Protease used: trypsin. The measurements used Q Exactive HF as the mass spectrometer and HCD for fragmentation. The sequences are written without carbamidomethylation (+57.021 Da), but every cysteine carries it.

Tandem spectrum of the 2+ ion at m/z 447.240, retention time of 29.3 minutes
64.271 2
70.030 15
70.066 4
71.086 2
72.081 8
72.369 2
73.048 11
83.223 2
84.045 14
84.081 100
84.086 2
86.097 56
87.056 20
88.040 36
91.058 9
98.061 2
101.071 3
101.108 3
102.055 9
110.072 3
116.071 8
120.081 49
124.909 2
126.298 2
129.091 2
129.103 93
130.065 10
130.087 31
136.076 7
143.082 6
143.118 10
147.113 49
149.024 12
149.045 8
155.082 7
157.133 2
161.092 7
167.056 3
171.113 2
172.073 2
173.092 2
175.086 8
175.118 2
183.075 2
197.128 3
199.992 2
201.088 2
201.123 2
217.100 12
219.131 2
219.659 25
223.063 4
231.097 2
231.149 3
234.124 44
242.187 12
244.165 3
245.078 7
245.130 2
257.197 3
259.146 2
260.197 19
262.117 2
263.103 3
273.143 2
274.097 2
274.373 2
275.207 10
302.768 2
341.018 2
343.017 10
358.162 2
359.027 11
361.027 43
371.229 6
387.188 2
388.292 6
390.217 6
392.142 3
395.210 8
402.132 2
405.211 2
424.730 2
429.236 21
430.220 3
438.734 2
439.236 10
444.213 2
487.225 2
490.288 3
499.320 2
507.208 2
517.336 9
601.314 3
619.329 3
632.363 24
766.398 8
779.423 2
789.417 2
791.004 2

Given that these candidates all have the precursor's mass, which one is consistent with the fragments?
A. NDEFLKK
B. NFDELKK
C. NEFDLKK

B: NFDELKK.

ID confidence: near certain, 99%
Peak labels: 84.045 -> imm(E-H2O); 84.081 -> imm(K-NH3); 86.097 -> imm(L/I); 87.056 -> a1; 88.040 -> imm(D); 101.108 -> imm(K); 102.055 -> imm(E); 120.081 -> imm(F); 129.103 -> y1-H2O; 130.087 -> y1-NH3; 147.113 -> y1; 234.124 -> a2; 257.197 -> y2-H2O; 262.117 -> b2; 275.207 -> y2; 358.162 -> internal DEL; 371.229 -> internal ELK; 388.292 -> y3; 390.217 -> y6++; 392.142 -> internal FDE; 438.734 -> prec-NH3++; 499.320 -> y4-H2O; 517.336 -> y4; 632.363 -> y5; 779.423 -> y6